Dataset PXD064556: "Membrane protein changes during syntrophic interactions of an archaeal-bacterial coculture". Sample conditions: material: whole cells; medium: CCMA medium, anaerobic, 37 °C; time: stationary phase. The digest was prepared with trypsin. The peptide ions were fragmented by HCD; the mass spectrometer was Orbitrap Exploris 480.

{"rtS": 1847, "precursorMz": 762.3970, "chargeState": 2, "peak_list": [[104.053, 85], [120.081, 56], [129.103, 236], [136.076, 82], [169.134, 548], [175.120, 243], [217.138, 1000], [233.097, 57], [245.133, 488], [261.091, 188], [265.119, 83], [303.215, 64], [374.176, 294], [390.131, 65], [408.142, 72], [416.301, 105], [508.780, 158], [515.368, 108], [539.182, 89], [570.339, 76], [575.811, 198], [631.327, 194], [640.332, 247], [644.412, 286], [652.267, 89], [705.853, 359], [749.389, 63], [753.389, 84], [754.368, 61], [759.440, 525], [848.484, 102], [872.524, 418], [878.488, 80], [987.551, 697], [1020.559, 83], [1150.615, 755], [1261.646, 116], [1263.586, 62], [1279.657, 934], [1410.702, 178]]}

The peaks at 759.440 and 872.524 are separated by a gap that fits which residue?
A difference of 113.084 is observed; it matches leucine or isoleucine (L/I), residue mass 113.084.

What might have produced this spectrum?
1) IMEYDIDEVLKR [secure]

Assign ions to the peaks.
217.14: a2, 1279.66: y10, 1150.62: y9, 987.55: y8, 759.44: y6, 245.13: b2, 872.52: y7, 705.85: y11++, 374.18: b3, 644.41: y5, 640.33: y10++, 175.12: y1, 575.81: y9++, 631.33: y10-H2O++, 261.09: internal ME, 1410.70: y11, 1261.65: y10-H2O, 515.37: y4, 416.30: y3, 652.27: b5, 539.18: internal MEYD, 104.05: Imm-M, 753.39: p-H2O++, 136.08: Imm-Y, 408.14: internal EYD, 390.13: internal EYD-H2O, 303.22: y2, 233.10: internal ME-CO